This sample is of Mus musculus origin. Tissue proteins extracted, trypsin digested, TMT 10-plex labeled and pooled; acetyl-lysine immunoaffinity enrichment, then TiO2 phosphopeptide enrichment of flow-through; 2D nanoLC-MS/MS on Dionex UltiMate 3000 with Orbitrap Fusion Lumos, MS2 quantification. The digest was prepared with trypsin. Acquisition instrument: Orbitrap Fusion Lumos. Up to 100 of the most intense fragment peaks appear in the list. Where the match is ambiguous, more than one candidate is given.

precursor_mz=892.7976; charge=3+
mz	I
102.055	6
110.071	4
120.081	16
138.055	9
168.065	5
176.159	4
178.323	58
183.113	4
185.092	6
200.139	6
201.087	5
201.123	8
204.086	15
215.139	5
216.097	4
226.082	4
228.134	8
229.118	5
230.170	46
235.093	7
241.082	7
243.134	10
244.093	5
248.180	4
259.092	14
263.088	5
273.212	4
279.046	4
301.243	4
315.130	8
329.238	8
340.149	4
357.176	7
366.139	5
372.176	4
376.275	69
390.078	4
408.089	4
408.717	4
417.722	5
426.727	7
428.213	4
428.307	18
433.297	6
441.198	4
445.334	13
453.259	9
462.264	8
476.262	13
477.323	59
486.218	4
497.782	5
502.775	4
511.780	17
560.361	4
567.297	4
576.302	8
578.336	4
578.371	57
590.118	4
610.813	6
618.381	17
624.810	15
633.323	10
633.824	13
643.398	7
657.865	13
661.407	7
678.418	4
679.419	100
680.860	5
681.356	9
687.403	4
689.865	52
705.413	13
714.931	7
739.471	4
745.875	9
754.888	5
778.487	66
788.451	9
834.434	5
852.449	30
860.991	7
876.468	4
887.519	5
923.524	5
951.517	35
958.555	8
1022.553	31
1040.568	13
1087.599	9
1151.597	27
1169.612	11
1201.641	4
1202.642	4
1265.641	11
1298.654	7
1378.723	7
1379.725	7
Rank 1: (+229.16)-VVW(+3.99)SM(+15.99)VAENLEEC(+45.99)IVTTTK(+229.16), 90%
Calculated mass: 2675.3626 Da
Error: +3.1 ppm
Matched intensity: 68%
Backbone bonds with an ion: 17 of 18
Taxon: Mus musculus
Fragment matches:
102.055 imm. E
183.113 internal-VT-H2O
200.139 internal-NL-CO
201.087 internal-AE
201.123 internal-VT
215.139 internal-LE-CO
216.097 internal-EN-CO
226.082 internal-EN-H2O
228.134 internal-NL
230.170 whole tag
235.093 internal-C(+45.99)I-CO
241.082 internal-EE-H2O
243.134 internal-LE
244.093 internal-EN
259.092 internal-EE
263.088 internal-C(+45.99)I
279.046 internal-EC(+45.99)
301.243 a1
315.130 internal-AEN
329.238 b1
357.176 internal-ENL
372.176 internal-LEE
376.275 y1
390.078 internal-EEC(+45.99)-H2O
408.089 internal-EEC(+45.99)
428.213 internal-AENL
428.307 b2
477.323 y2
486.218 internal-ENLE
511.780 y7-H2O²⁺
560.361 y3-H2O
576.302 y8-H2O²⁺
578.371 y3
618.381 b3
661.407 y4-H2O
679.419 y4
687.403 b4-H2O
705.413 b4
778.487 y5
788.451 b5-CH4SO
834.434 b5-H2O
852.449 b5
887.519 b6-CH4SO
923.524 a6
951.517 b6
958.555 b7-CH4SO
1022.553 b7
1040.568 y7
1087.599 b8-CH4SO
1151.597 b8
1169.612 y8
1201.641 b9-CH4SO
1202.642 b9-CH4SO+i
1265.641 b9
1298.654 y9
1378.723 b10
1379.725 b10+i